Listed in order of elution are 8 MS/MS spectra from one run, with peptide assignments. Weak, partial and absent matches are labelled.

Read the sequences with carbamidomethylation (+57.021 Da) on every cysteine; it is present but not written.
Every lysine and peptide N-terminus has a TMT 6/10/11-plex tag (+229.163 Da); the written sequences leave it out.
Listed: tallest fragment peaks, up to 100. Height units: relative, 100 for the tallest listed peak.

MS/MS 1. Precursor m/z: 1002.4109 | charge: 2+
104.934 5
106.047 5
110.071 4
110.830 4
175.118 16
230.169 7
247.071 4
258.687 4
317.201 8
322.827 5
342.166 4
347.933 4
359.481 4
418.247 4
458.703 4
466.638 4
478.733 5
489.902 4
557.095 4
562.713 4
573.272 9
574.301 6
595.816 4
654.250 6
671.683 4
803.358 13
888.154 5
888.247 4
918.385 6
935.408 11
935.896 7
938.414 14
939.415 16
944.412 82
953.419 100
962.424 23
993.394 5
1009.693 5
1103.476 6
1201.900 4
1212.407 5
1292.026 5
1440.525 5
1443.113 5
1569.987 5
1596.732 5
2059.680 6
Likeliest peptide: STSS(ph)QGNDDTESSSHR
Confidence: 50%
Not ruled out: STS(ph)SQGNDDTESSSHR, 40%
The fragments leave the site open.
Peak assignments (first sequence): 175.118 (y1) | 573.272 (y5) | 803.358 (y7) | 918.385 (y8) | 317.201 (b1) | 418.247 (b2) | 574.301 (b4-H3PO4) | 1103.476 (b9-H3PO4) | 953.419 (p-H3PO4^2+) | 993.394 (p-H2O^2+) | 110.071 (imm. H) | 230.169 (cleaved tag)

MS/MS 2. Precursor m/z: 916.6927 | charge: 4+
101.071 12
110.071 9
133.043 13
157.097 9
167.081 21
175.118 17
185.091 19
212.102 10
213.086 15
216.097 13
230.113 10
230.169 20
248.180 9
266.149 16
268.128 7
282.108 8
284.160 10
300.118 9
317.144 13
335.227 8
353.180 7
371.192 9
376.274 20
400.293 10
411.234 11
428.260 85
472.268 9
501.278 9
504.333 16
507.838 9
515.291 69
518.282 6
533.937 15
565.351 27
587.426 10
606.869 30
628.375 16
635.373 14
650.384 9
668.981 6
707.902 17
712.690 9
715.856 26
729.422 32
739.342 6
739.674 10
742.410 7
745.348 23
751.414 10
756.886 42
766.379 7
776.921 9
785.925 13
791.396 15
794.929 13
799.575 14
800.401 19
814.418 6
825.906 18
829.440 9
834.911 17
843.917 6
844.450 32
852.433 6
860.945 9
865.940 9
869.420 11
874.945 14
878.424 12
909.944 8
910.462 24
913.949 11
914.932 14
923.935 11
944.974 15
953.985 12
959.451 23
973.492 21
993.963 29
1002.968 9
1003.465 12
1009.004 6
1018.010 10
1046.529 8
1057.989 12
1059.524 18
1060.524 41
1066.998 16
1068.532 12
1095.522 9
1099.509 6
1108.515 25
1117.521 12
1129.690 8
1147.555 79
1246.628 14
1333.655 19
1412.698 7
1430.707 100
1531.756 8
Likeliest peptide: KLVSQDT(ph)SDSSCASQTPSVSSEDTLSPGVR
Confidence: 80%
Not ruled out: KLVSQDTS(ph)DSSCASQTPSVSSEDTLSPGVR, 15%
The fragments leave the site open.
Peak assignments (first sequence): 175.118 (y1) | 428.260 (y4) | 515.291 (y5) | 628.375 (y6) | 729.422 (y7) | 844.450 (y8) | 973.492 (y9) | 1060.524 (y10) | 1147.555 (y11) | 1246.628 (y12) | 1333.655 (y13) | 1430.707 (y14) | 715.856 (y14^2+) | 1531.756 (y15) | 766.379 (y15^2+) | 587.426 (b1) | 799.575 (b3) | 400.293 (b3^2+) | 507.838 (b5^2+) | 1129.690 (b6) | 565.351 (b6^2+) | 756.886 (b9^2+) | 800.401 (b10^2+) | 843.917 (b11^2+) | 923.935 (b12^2+) | 959.451 (b13^2+) | 1002.968 (b14^2+) | 1066.998 (b15^2+) | 1117.521 (b16^2+) | 411.234 (y4-NH3) | 1412.698 (y14-H2O) | 606.869 (b7-H3PO4^2+) | 650.384 (b8-H3PO4^2+) | 707.902 (b9-H3PO4^2+) | 751.414 (b10-H3PO4^2+) | 791.396 (b10-H2O^2+) | 794.929 (b11-H3PO4^2+) | 834.911 (b11-H2O^2+) | 874.945 (b12-H3PO4^2+) | 914.932 (b12-H2O^2+) | 910.462 (b13-H3PO4^2+) | 953.985 (b14-H3PO4^2+) | 993.963 (b14-H2O^2+) | 1018.010 (b15-H3PO4^2+) | 1057.989 (b15-H2O^2+) | 1068.532 (b16-H3PO4^2+) | 1108.515 (b16-H2O^2+) | 157.097 (internal GV) | 167.081 (internal PS-H2O) | 185.091 (internal PS) | 212.102 (internal QT-H2O) | 216.097 (internal SQ) | 230.113 (internal QT) | 266.149 (internal PSV-H2O) | 284.160 (internal PSV) | 317.144 (internal SQT) | 371.192 (internal PSVS) | 101.071 (imm. Q) | 133.043 (imm. C(cam)) | 230.169 (cleaved tag) | 1003.465 (b14^2+ isotope)

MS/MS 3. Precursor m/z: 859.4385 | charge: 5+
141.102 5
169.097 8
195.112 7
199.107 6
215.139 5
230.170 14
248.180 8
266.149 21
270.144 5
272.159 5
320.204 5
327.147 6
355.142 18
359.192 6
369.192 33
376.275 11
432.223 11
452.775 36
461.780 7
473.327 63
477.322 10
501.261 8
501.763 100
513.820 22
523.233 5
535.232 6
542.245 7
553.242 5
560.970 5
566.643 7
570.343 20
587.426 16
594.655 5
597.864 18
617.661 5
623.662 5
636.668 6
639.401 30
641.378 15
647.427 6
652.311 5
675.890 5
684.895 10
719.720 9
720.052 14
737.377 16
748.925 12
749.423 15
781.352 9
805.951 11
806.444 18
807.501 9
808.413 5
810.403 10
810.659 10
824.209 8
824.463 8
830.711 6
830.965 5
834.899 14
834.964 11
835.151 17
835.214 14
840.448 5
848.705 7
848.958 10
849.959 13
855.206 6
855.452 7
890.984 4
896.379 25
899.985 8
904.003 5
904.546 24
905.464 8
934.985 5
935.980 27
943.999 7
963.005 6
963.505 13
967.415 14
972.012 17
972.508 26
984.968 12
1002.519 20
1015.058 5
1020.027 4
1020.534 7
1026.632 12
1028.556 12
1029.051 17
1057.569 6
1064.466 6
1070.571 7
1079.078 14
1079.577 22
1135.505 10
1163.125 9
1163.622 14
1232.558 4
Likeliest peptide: KPSPSAPASSQNSTSGITPAPPCPTVEDAPPAPS(ph)PK
Confidence: 99%
Not ruled out: none found
Order not shown by the fragments: P2-A6, P7-A8, S13-T14, S15-G16, P19-A20, P21-A29, P33-S34
Peak assignments: 376.275 (y1) | 473.327 (y2) | 737.377 (y4) | 369.192 (y4^2+) | 808.413 (y5) | 905.464 (y6) | 1002.519 (y7) | 501.763 (y7^2+) | 984.968 (y16^2+) | 587.426 (b1) | 1026.632 (b6) | 513.820 (b6^2+) | 597.864 (b8^2+) | 641.378 (b9^2+) | 684.895 (b10^2+) | 748.925 (b11^2+) | 805.951 (b12^2+) | 899.985 (b14^2+) | 972.012 (b16^2+) | 1028.556 (b17^2+) | 1079.078 (b18^2+) | 1163.125 (b20^2+) | 639.401 (y4-H3PO4) | 320.204 (y4-H3PO4^2+) | 904.546 (y7-H3PO4) | 452.775 (y7-H3PO4^2+) | 935.980 (y16-H3PO4^2+) | 675.890 (b10-H2O^2+) | 890.984 (b14-H2O^2+) | 934.985 (b15-NH3^2+) | 963.005 (b16-H2O^2+) | 963.505 (b16-NH3^2+) | 1070.571 (b18-NH3^2+) | 141.102 (internal AP-CO) | 169.097 (internal AP) | 195.112 (internal PP) | 199.107 (internal TP) | 215.139 (internal IT) | 266.149 (internal PAP) | 270.144 (internal TPA) | 272.159 (internal GIT) | 355.142 (internal PPC) | 359.192 (internal TSGI) | 523.233 (internal PAPPC) | 542.245 (internal PTVED) | 553.242 (internal PPCPT) | 652.311 (internal PPCPTV) | 230.170 (cleaved tag) | 749.423 (b11^2+ isotope) | 972.508 (b16^2+ isotope) | 1029.051 (b17^2+ isotope) | 1079.577 (b18^2+ isotope) | 1163.622 (b20^2+ isotope)

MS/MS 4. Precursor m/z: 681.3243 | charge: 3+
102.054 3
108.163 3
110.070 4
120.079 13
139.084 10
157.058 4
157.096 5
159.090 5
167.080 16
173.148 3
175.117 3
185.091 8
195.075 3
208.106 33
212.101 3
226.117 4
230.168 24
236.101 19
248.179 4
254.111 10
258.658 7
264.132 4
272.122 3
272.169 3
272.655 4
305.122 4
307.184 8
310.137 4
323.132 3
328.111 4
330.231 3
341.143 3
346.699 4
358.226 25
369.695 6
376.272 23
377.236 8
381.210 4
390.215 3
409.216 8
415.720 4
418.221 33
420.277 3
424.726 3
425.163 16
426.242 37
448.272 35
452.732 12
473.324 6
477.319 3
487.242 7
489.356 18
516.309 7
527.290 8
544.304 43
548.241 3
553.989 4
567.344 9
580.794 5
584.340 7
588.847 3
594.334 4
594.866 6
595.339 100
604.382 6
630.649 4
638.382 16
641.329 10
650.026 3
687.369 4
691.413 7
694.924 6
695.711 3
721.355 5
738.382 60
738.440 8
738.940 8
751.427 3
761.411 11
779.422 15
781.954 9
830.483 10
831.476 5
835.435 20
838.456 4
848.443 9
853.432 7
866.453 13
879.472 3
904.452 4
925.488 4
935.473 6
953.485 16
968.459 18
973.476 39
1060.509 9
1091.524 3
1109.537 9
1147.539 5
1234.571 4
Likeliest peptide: FAFPSSSSS(ph)PPNTPGPR
Confidence: 98%
Not ruled out: none found
Order not shown by the fragments: P4-S5, S8-S9, P14-G15
Peak assignments: 175.117 (y1) | 272.169 (y2) | 426.242 (y4) | 527.290 (y5) | 641.329 (y6) | 738.382 (y7) | 369.695 (y7^2+) | 835.435 (y8) | 418.221 (y8^2+) | 377.236 (b1) | 448.272 (b2) | 595.339 (b3) | 779.422 (b5) | 866.453 (b6) | 953.485 (b7) | 409.216 (y4-NH3) | 721.355 (y7-NH3) | 904.452 (y9-H3PO4) | 452.732 (y9-H3PO4^2+) | 761.411 (b5-H2O) | 848.443 (b6-H2O) | 935.473 (b7-H2O) | 1109.537 (b9-H3PO4) | 420.277 (a2) | 567.344 (a3) | 751.427 (a5) | 838.456 (a6) | 925.488 (a7) | 157.096 (internal PS-CO) | 167.080 (internal PS-H2O) | 185.091 (internal PS) | 212.101 (internal PN) | 254.111 (internal PSS-H2O) | 272.122 (internal PSS) | 120.079 (imm. F) | 230.168 (cleaved tag)

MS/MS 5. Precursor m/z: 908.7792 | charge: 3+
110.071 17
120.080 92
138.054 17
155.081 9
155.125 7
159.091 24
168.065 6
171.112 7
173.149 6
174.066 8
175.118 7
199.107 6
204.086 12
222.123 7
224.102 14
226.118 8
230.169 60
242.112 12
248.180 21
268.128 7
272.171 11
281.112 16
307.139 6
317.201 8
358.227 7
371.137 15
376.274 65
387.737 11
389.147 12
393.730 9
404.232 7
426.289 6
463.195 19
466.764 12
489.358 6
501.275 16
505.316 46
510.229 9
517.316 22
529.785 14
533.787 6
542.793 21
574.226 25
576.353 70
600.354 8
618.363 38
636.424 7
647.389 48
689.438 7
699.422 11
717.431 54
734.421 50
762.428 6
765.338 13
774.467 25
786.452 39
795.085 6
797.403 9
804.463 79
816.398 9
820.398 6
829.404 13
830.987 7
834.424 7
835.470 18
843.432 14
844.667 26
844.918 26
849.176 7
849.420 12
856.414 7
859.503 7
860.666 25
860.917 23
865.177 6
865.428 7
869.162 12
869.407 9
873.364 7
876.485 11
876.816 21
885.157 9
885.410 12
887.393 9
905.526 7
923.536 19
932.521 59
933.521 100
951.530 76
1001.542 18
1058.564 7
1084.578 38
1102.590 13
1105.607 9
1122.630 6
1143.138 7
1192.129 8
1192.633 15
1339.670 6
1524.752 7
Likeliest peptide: SSLTVSFPGSM(ox)GQTS(ph)PTSAAEK
Confidence: 98%
Not ruled out: none found
Order not shown by the fragments: P8-G9, G12-Q13, T14-S15
Peak assignments: 376.274 (y1) | 505.316 (y2) | 576.353 (y3) | 647.389 (y4) | 734.421 (y5) | 835.470 (y6) | 932.521 (y7) | 466.764 (y7^2+) | 887.393 (y15^2+) | 317.201 (b1) | 404.232 (b2) | 517.316 (b3) | 618.363 (b4) | 717.431 (b5) | 804.463 (b6) | 951.530 (b7) | 1105.607 (b9) | 1192.633 (b10) | 1339.670 (b11) | 1524.752 (b13) | 1001.542 (y8-H3PO4) | 501.275 (y8-H3PO4^2+) | 1102.590 (y9-H3PO4) | 600.354 (b4-H2O) | 699.422 (b5-H2O) | 786.452 (b6-H2O) | 933.521 (b7-H2O) | 689.438 (a5) | 923.536 (a7) | 155.081 (internal PG) | 171.112 (internal PT-CO) | 199.107 (internal PT) | 224.102 (internal PGS-H2O) | 242.112 (internal PGS) | 389.147 (internal PGSM(ox)) | 574.226 (internal PGSM(ox)GQ) | 120.080 (imm. F) | 230.169 (cleaved tag)

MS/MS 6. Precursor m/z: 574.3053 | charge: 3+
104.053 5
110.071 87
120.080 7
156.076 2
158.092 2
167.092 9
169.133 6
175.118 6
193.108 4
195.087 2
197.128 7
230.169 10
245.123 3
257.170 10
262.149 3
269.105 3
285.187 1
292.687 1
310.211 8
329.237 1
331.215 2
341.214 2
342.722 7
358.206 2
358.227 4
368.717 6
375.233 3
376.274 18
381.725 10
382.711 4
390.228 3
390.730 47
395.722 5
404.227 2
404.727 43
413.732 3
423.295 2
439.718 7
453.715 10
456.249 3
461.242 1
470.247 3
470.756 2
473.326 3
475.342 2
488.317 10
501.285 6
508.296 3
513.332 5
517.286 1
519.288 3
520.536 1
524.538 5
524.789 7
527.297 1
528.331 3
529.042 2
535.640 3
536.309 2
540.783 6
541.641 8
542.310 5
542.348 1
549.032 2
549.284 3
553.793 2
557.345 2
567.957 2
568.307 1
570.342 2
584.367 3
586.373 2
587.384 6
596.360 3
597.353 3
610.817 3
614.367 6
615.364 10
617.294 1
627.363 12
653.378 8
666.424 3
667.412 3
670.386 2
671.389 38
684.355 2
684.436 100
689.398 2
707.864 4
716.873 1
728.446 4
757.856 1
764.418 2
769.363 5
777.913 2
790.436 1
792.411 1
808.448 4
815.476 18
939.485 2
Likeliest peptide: TTS(ph)LGHMPVLLSR
Confidence: 60%
Not ruled out: TT(ph)SLGHMPVLLSR, 35%
The fragments leave the site open.
Peak assignments (first sequence): 175.118 (y1) | 262.149 (y2) | 375.233 (y3) | 488.317 (y4) | 587.384 (y5) | 684.436 (y6) | 342.722 (y6^2+) | 815.476 (y7) | 331.215 (b1) | 769.363 (b5) | 453.715 (b6^2+) | 617.294 (b9^2+) | 158.092 (y1-NH3) | 245.123 (y2-NH3) | 358.206 (y3-NH3) | 285.187 (y5-H2O^2+) | 666.424 (y6-H2O) | 667.412 (y6-NH3) | 501.285 (b3-H3PO4) | 614.367 (b4-H3PO4) | 671.389 (b5-H3PO4) | 808.448 (b6-H3PO4) | 404.727 (b6-H3PO4^2+) | 939.485 (b7-H3PO4) | 470.247 (b7-H3PO4^2+) | 541.641 (p-H3PO4^3+) | 167.092 (internal GH-CO) | 169.133 (internal PV-CO) | 195.087 (internal GH) | 197.128 (internal PV) | 269.105 (internal HM) | 310.211 (internal PVL) | 423.295 (internal PVLL) | 104.053 (imm. M) | 110.071 (imm. H) | 230.169 (cleaved tag)

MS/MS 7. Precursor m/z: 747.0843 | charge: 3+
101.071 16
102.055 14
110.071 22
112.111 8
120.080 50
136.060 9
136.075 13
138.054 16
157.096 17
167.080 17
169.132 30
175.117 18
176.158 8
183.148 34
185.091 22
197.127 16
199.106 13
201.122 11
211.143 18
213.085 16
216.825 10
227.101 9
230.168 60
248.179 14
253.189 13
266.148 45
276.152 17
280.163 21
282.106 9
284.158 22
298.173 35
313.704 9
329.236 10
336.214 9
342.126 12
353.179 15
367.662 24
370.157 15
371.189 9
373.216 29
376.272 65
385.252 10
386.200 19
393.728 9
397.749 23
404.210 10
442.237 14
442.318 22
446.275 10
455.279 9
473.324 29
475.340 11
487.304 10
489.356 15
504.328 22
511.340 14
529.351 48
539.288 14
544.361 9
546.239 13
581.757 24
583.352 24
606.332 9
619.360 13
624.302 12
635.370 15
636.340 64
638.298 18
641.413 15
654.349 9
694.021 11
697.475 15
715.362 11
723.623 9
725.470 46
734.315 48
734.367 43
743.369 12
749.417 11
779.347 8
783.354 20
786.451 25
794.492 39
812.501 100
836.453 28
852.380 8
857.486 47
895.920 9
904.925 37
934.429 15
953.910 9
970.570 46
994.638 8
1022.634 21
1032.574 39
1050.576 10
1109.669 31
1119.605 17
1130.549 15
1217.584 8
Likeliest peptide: VISPVSPISPVSLPPS(ph)PTR
Confidence: 95%
Not ruled out: none found
Order not shown by the fragments: P4-V5, P7-I8, P10-V11, S12-L13, P14-S16, P17-T18
Peak assignments: 175.117 (y1) | 373.216 (y3) | 734.315 (y6) | 367.662 (y6^2+) | 934.429 (y8) | 1130.549 (y10) | 1217.584 (y11) | 329.236 (b1) | 442.318 (b2) | 529.351 (b3) | 725.470 (b5) | 812.501 (b6) | 1022.634 (b8) | 1109.669 (b9) | 442.237 (y4-H3PO4) | 539.288 (y5-H3PO4) | 636.340 (y6-H3PO4) | 749.417 (y7-H3PO4) | 836.453 (y8-H3PO4) | 1032.574 (y10-H3PO4) | 1119.605 (y11-H3PO4) | 511.340 (b3-H2O) | 794.492 (b6-H2O) | 697.475 (a5) | 994.638 (a8) | 266.148 (internal SPV-H2O) | 280.163 (internal ISP-H2O) | 284.158 (internal SPV) | 298.173 (internal ISP) | 371.189 (internal SPVS) | 230.168 (cleaved tag)

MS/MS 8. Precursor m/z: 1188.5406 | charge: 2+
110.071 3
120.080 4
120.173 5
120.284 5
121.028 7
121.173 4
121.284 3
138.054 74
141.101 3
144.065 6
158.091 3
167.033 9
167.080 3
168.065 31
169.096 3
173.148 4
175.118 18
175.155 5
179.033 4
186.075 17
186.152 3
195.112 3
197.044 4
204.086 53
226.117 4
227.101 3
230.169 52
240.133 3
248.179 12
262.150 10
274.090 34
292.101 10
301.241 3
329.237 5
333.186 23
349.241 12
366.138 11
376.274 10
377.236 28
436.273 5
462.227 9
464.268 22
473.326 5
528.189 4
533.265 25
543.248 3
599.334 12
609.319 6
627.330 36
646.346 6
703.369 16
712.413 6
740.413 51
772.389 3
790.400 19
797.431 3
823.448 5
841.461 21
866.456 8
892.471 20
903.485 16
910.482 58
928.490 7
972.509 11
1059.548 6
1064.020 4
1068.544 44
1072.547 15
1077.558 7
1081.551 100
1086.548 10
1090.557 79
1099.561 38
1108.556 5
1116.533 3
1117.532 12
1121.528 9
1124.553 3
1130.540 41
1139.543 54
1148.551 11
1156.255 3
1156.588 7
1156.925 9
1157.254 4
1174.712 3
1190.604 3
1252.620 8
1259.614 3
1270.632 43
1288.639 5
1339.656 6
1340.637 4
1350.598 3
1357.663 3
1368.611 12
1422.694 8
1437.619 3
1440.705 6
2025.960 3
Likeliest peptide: FSYLTS(ph)PSNS(ph)LSGIAEASR
Confidence: 98%
Not ruled out: none found
Order not shown by the fragments: P7-S10
Peak assignments: 175.118 (y1) | 262.150 (y2) | 333.186 (y3) | 462.227 (y4) | 533.265 (y5) | 646.346 (y6) | 703.369 (y7) | 790.400 (y8) | 903.485 (y9) | 1368.611 (y13) | 377.236 (b1) | 464.268 (b2) | 627.330 (b3) | 740.413 (b4) | 841.461 (b5) | 158.091 (y1-NH3) | 772.389 (y8-H2O) | 972.509 (y10-H3PO4) | 1086.548 (y11-H3PO4) | 1270.632 (y13-H3PO4) | 1350.598 (y13-H2O) | 1437.619 (y14-H3PO4) | 609.319 (b3-H2O) | 823.448 (b5-H2O) | 910.482 (b6-H3PO4) | 349.241 (a1) | 436.273 (a2) | 599.334 (a3) | 1139.543 (p-H3PO4^2+) | 120.080 (imm. F) | 230.169 (cleaved tag)

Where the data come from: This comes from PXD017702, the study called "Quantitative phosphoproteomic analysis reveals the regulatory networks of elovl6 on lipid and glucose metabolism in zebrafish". Sample origin: Danio rerio. Liver lysis in 8 M urea, trypsin digestion, TMT labelling and pooling, high-pH reverse-phase fractionation into 6 fractions, IMAC phosphopeptide enrichment; nanoLC (EASY-nLC 1000) Q Exactive Plus DDA, HCD. The sample: material: liver; extract: IMAC phosphopeptide enrichment; tmt mix: wild type and elovl6 knockout livers. Proteolytic enzyme: trypsin. How were the spectra acquired? On Q Exactive Plus, using HCD.